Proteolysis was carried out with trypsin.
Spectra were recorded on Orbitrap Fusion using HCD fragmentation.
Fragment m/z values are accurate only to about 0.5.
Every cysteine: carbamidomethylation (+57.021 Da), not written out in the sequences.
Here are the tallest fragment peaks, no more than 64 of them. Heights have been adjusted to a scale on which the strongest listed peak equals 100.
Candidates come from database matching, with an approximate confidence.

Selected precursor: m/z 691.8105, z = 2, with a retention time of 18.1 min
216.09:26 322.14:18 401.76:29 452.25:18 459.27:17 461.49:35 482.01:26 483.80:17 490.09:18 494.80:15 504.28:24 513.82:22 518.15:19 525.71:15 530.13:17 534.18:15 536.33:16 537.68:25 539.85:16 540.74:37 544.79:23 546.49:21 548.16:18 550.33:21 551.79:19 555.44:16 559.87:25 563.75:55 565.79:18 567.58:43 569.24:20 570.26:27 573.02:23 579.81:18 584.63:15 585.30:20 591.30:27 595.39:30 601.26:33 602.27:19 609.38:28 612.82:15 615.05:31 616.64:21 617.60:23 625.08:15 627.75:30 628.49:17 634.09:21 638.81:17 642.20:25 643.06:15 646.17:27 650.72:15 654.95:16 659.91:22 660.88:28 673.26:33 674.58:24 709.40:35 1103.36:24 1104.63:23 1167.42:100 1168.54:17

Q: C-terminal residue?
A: Arginine, symbol R.

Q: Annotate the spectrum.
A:
mz,ion
1167.42,y9
540.74,y8(2+)
709.40,y5
216.09,b2
322.14,y2
1168.54,y9 isotope

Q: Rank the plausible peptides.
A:
  SKSEEIEEEM[+15.9949]R (0.90)

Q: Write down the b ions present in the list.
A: b2.

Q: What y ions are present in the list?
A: y2, y5, y8 and y9.

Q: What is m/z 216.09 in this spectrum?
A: The peak at m/z 216.09 is assigned to b2, which represents the first 2 residues (SK), charge 1+.

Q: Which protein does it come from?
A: Global transcriptional regulator CodY (codY, D6GRC3), residues 158 to 168.